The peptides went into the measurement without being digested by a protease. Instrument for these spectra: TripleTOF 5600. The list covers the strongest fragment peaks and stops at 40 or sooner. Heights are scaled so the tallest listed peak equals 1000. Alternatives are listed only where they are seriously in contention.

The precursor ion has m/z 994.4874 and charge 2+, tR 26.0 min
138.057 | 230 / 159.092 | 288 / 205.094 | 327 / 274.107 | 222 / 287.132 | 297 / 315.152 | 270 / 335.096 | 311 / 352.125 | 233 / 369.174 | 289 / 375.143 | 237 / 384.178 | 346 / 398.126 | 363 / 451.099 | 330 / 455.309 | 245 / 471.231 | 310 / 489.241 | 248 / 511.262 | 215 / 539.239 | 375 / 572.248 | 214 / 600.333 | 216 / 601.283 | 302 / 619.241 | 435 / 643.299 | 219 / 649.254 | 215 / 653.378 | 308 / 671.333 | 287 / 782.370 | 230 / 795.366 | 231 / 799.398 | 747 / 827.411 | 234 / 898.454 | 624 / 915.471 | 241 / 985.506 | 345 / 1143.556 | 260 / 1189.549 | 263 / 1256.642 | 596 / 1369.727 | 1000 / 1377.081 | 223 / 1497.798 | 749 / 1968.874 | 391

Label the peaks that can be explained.
205.09 y(1)
619.24 y(5)
643.30 b(6)
799.40 b(8)
898.45 b(9)
985.51 b(10)
1143.56 b(12)
1256.64 b(13)
1369.73 b(14)
1497.80 b(15)
827.41 y(7)-H2O
782.37 b(8)-NH3
287.13 a(3)
159.09 W immonium

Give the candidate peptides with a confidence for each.
GQEEKAGVVSTGLIQNGDW [99%]

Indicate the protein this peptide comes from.
HLA class II histocompatibility antigen, DR beta 3 chain (HLA-DRB3, P79483), residues 164 to 182 (other genes whose proteins hold it: 1).

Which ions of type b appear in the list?
b6, b8, b9, b10, b12, b13, b14 and b15.

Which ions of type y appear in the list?
y1 and y5.

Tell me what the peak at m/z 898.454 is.
The ion at m/z 898.454 is b(9), corresponding to the first 9 residues (GQEEKAGVV), charge 1+.